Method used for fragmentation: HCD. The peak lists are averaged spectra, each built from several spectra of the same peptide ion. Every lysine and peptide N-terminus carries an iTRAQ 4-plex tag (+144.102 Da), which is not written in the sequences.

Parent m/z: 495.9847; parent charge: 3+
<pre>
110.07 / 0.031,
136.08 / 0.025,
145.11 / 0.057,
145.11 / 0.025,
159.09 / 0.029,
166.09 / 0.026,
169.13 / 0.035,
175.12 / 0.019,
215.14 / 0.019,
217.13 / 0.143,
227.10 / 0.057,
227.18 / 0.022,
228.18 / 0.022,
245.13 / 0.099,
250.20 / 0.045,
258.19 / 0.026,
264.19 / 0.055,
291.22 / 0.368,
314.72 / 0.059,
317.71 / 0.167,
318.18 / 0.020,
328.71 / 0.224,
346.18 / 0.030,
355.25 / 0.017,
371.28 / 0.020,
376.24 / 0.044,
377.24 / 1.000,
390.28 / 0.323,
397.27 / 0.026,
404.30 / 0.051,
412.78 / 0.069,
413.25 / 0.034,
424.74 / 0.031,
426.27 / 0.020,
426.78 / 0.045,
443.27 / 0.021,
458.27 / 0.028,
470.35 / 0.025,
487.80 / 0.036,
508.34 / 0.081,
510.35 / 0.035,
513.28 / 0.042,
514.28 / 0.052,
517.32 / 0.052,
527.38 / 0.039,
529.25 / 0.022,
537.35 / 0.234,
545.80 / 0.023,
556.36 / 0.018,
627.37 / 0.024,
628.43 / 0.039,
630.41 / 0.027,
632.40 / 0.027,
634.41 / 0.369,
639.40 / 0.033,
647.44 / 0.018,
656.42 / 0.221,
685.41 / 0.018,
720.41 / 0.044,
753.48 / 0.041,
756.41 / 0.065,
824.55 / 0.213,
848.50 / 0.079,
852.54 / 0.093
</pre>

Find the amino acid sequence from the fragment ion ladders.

The precursor ion (m/z 495.9847, charge 3+) has a neutral mass of 1484.932 Da.

y-ion ladder, read starting at the C-terminus, from H2O plus a proton (19.018):
y1 291.22: +272.20 = K(+144.10)
y2 390.28: +99.06 = V
y3 537.35: +147.07 = F
y4 634.41: +97.06 = P
Subtracting the last y ion from MH+: 851.53 = a gap that this step does not resolve

b series read N-terminus first; origin at a proton (1.007):
b ion 527.38: +526.37 = a gap that this step does not resolve
b ion 656.42: +129.04 = E
b ion 753.48: +97.06 = P
b ion 852.54: +99.06 = V

The steps fix (526.37 Da)EPVPFVK, where a mass stands for residues that they leave open.

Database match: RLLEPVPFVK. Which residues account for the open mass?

526.37 = (itraq4)-RLL (calculated 526.371)
The peptide's calculated mass is 1484.932 Da.

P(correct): 0.99
Assigned peaks: 291.22 -> y1 +K, 390.28 -> y2 +V, 537.35 -> y3 +F, 634.41 -> y4 +P, 317.71 -> y4++, 527.38 -> b3 +RLL, 264.19 -> b3++, 656.42 -> b4 +E, 328.71 -> b4++, 753.48 -> b5 +P, 377.24 -> b5++, 852.54 -> b6 +V, 426.78 -> b6++, 397.27 -> b2-NH3, 510.35 -> b3-NH3, 639.40 -> b4-NH3, 628.43 -> a4, 824.55 -> a6, 217.13 -> PF-CO internal, 227.10 -> EP internal, 227.18 -> LL internal, 245.13 -> PF internal, 145.11 -> whole tag